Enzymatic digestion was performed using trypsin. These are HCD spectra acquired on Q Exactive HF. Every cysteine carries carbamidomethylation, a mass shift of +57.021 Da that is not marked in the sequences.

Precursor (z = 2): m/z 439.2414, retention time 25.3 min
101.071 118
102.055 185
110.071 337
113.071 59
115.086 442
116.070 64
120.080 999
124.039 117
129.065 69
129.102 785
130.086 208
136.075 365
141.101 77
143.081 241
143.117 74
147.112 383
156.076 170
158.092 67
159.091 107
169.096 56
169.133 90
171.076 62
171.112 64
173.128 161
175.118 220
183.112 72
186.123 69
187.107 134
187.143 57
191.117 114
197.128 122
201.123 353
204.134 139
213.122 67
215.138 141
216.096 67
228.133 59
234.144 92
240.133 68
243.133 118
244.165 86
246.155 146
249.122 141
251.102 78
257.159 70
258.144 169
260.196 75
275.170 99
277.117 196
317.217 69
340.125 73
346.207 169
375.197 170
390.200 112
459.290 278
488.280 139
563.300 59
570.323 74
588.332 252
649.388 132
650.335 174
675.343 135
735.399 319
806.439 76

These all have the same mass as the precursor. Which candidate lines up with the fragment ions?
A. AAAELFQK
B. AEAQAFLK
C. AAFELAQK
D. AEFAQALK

C fits best. Compare the matched b and y ions: 5 for A, 3 for B, 8 for C and 4 for D.

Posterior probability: 99%
Ions assigned: imm(F) 120.080; y1-H2O 129.102; a2 115.086; y1 147.112; y6 735.399; y4 459.290; y5 588.332; b2 143.081; y1-NH3 130.086; imm(E) 102.055; y2-NH3 258.144; y3 346.207; imm(Q) 101.071; internal FEL 390.200; y2 275.170; y7 806.439; y5-H2O 570.323; y2-H2O 257.159